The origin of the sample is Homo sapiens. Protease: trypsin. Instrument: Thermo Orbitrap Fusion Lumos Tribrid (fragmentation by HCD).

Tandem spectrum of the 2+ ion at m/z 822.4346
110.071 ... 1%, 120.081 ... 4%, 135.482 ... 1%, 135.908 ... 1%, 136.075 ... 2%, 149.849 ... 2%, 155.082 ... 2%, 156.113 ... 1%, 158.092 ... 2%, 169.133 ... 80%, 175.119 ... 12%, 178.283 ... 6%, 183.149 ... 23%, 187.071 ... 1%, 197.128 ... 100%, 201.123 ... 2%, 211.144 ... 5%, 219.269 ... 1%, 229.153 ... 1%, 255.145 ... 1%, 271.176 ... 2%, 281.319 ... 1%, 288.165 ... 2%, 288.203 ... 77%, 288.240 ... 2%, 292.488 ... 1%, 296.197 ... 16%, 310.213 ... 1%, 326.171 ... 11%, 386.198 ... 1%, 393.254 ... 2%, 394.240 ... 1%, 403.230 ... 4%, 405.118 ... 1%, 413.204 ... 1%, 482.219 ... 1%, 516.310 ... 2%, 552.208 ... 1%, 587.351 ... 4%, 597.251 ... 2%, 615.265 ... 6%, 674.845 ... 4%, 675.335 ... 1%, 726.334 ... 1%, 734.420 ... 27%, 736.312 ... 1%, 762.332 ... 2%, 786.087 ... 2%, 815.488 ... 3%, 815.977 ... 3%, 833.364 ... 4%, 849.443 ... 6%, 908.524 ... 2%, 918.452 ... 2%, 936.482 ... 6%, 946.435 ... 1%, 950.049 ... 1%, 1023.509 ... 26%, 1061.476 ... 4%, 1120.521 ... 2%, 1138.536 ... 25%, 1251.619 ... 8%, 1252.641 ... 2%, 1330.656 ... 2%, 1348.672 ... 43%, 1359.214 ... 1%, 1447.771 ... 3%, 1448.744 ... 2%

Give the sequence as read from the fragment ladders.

The precursor sits at m/z 822.4346 with charge 2+, so the neutral mass is 1642.855 Da.

Reading the y ions from the C-terminus, with water plus a proton (19.018) as the start:
y1 175.119: +156.101 = R
y2 288.203: +113.084 = L/I
y3 403.230: +115.027 = D
y4 516.310: +113.080 = L/I
y5 587.351: +71.041 = A
y6 734.420: +147.069 = F
y7 849.443: +115.023 = D
y8 936.482: +87.039 = S
y9 1023.509: +87.027 = S
y10 1138.536: +115.027 = D
y11 1251.619: +113.083 = L/I
y12 1348.672: +97.053 = P
Delta (MH+ - last y): 295.19 = an unresolved gap

b series, read from the N-terminus, beginning at a proton (1.007):
b2 197.128: +196.121 = a gap that may be P + V (this step gives no order)
b3 296.197: +99.069 = V
b4 393.254: +97.057 = P

Together the steps give [gap 196.121]VPLDSSDFALDLR, with each open stretch written as its mass. L is written for L/I.

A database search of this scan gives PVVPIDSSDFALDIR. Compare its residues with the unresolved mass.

The gap of 196.121 is PV, calculated 196.121.
The whole peptide comes to 1642.857 Da, against 1642.855 measured.

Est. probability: 99%
Fragment annotation:
y1 175.119
y2 288.203
y3 403.230
y4 516.310
y5 587.351
y6 734.420
y7 849.443
y8 936.482
y9 1023.509
y10 1138.536
y11 1251.619
y12 1348.672
y12(2+) 674.845
b2 197.128
b3 296.197
b4 393.254
y1-17 158.092
y2-17 271.176
y10-18 1120.521
y12-18 1330.656
a2 169.133
int PI-28 183.149
int PI 211.144
int VPI 310.213
int PID 326.171
int PIDS 413.204
int PIDSSD 615.265
immonium F 120.081